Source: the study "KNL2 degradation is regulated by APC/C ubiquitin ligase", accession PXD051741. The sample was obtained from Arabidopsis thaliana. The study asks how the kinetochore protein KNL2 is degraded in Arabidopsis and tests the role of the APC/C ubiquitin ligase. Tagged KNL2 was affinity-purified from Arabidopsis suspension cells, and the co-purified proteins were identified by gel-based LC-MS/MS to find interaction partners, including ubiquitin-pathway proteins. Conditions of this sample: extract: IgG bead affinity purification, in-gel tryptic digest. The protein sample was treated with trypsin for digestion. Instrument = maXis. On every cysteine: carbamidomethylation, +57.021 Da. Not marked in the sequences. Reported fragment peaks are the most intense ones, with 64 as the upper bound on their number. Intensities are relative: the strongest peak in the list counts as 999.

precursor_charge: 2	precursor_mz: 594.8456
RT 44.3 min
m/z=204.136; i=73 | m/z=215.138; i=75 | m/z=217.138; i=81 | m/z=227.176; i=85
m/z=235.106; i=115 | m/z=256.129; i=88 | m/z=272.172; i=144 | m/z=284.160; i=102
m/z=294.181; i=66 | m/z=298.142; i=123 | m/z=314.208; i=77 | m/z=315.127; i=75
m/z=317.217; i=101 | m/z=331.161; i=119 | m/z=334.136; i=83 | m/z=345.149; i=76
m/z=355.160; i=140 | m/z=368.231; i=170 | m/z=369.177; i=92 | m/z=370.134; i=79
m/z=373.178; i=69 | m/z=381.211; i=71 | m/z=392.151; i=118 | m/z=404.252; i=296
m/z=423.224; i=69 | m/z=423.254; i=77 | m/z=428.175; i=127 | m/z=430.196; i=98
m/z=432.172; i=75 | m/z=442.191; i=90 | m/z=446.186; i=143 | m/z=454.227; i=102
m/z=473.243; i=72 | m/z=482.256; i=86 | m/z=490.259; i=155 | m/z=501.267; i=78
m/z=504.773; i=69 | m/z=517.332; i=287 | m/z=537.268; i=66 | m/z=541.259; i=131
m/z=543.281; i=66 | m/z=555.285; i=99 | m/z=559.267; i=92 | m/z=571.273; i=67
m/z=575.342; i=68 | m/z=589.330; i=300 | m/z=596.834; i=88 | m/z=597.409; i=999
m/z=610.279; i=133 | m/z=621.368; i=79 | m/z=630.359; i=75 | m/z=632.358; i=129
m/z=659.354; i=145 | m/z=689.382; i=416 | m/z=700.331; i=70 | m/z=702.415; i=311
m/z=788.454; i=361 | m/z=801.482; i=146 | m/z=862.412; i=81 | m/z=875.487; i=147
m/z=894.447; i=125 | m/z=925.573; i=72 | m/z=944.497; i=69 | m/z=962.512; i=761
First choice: LISSVGDISLGK
Reliability: 0.99
Alternative assignments: none
Mods: none; Matched intensity: 33%; Backbone bonds with an ion: 9 of 11; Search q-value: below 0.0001; Precursor neutral mass: 1187.677 Da; Residues the ladder does not order: G11-K12
Annotated peaks: 204.136 = y(2) | 317.217 = y(3) | 404.252 = y(4) | 517.332 = y(5) | 632.358 = y(6) | 689.382 = y(7) | 788.454 = y(8) | 875.487 = y(9) | 962.512 = y(10) | 227.176 = b(2) | 314.208 = b(3) | 944.497 = y(10)-H2O | 473.243 = y(10)-NH3(2+) | 331.161 = SSVG internal